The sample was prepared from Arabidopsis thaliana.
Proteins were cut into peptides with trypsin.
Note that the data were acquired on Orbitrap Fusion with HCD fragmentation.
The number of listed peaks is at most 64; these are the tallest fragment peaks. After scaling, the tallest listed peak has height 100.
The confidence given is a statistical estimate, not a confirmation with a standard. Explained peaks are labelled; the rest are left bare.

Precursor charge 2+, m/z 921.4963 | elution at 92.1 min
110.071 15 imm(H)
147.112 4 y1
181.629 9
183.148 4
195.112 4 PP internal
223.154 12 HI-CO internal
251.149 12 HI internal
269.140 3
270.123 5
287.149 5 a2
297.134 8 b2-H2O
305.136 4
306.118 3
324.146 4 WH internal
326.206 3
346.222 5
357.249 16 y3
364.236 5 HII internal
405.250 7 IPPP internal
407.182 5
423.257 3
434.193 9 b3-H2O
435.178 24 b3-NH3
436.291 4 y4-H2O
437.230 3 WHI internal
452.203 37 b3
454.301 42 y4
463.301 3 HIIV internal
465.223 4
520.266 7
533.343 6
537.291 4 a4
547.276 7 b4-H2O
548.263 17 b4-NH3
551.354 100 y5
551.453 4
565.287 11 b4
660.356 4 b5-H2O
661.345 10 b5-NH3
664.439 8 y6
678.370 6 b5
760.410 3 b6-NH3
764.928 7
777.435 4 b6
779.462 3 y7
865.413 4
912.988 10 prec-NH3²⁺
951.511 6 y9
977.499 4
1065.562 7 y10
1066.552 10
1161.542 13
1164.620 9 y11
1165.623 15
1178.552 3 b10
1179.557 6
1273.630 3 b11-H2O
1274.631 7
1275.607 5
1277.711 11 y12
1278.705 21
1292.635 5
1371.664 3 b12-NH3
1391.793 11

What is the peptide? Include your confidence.
1. QWHIIVNGDDIPPPIK | 0.99

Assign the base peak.
The signal at m/z 551.354 corresponds to y5, namely the last 5 residues (PPPIK), charge 1+.